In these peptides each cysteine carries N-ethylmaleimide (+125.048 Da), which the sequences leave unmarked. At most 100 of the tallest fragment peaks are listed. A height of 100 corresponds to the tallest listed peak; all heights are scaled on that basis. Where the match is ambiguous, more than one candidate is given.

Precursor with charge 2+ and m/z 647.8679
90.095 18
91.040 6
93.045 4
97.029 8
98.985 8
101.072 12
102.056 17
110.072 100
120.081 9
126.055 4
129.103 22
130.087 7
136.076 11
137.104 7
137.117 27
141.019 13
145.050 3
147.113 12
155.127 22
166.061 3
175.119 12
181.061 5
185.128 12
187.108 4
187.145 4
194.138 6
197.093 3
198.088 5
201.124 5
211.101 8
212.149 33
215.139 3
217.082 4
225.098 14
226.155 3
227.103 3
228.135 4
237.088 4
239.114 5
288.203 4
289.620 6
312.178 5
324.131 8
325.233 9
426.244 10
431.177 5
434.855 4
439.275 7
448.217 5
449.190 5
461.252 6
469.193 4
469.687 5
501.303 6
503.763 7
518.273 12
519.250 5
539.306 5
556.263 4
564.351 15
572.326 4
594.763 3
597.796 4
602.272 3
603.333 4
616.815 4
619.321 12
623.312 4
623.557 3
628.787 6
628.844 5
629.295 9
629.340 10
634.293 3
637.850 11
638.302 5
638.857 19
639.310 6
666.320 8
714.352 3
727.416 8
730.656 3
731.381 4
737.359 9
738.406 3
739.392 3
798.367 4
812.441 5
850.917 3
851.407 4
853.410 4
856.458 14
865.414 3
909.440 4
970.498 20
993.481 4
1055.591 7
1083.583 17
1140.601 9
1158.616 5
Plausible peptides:
1. R(+10)AQVVYENLGK(+8) [0.99]
Modifications: a heavy SILAC label on R1 and a heavy SILAC label on K11 | Chemical formula: C44[13C]12H93N11[15N]6O17 | Theoretical neutral mass: 1293.7160 Da | Error: +4.0 ppm | Bonds covered: 6 of 10 | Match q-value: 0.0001 | Precursor neutral mass: 1293.721 Da
Fragment annotation:
mz,ion
101.072,Imm-Q
102.056,Imm-E
136.076,Imm-Y
137.117,y1-H2O
155.127,y1
194.138,y2-H2O
212.149,y2
325.233,y3
439.275,y4
564.351,b5
638.857,prec-H2O 2+
714.352,y6-NH3
727.416,b6
731.381,y6
812.441,y7-H2O
856.458,b7
970.498,b8
1055.591,a9
1083.583,b9
1140.601,b10

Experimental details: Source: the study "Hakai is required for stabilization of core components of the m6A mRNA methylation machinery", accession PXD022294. Sample source (organism): Drosophila melanogaster. The proteins had been digested by trypsin. Which instrument and fragmentation? Q Exactive Plus and HCD.